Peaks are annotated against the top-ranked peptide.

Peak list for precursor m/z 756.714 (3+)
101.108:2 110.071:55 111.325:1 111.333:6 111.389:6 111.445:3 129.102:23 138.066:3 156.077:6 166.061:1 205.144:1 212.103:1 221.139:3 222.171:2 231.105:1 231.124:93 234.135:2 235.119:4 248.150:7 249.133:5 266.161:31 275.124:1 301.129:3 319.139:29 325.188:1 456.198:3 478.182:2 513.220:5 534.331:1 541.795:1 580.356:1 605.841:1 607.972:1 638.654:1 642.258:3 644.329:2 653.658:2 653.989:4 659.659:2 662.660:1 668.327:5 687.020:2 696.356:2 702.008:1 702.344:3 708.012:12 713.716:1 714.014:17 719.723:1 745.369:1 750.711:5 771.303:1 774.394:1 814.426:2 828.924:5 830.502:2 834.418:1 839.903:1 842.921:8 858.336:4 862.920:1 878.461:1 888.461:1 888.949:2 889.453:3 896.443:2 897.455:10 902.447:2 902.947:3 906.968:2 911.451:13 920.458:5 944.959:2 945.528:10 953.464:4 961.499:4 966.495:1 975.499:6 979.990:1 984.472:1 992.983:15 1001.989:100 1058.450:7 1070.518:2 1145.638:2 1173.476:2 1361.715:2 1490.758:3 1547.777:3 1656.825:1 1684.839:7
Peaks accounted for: 101.11 (a1+); 110.07 (immonium H); 212.10 (int(PN)); 235.12 (int(HP)); 248.15 (b2-H2O+); 249.13 (b2-NH3+); 266.16 (b2+); 275.12 (int(HH)); 301.13 (y2-H2O+); 319.14 (y2+); 325.19 (int(PNI)); 456.20 (y3+); 513.22 (y4+); 580.36 (int(PNIVR)); 605.84 (b10++); 642.26 (y5+); 668.33 (y17+++); 714.01 (y18+++); 750.71 (parent-H2O+++); 771.30 (y6+); 839.90 (y14++); 858.34 (y7+); 878.46 (b15++); 896.44 (y15++); 906.97 (b16++); 953.46 (y16++); 966.50 (b17-H2O++); 975.50 (b17++); 992.98 (y17-H2O++); 1001.99 (y17++); 1058.45 (y9+); 1070.52 (y18++); 1173.48 (y10+)
Proposed peptide: KHPNIVRLHDSISEEGHHY (near certain)
Modified residues: none
Calculated monoisotopic mass: 2267.1196 Da
Explained intensity: 53%
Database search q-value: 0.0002
Source protein: Calcium/calmodulin-dependent protein kinase type II subunit alpha (CAMK2A, Q9UQM7)
Location: 68-86
Protein's organism: Homo sapiens
Measured neutral mass: 2267.120 Da
Residues the ladder does not order: V6-H9, S11-I12, H18-Y19

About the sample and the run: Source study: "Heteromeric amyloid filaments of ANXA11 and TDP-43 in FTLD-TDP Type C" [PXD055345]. Sample species: Homo sapiens. Recorded for this sample: material: prefrontal cortex, sarkosyl-insoluble filament extract; clinical group: FTLD-TDP type C; extract: sarkosyl-insoluble, chymotrypsin digest; fraction: 3. Proteins were cut into peptides with chymotrypsin. Acquisition details: instrument Q Exactive Plus, fragmentation HCD.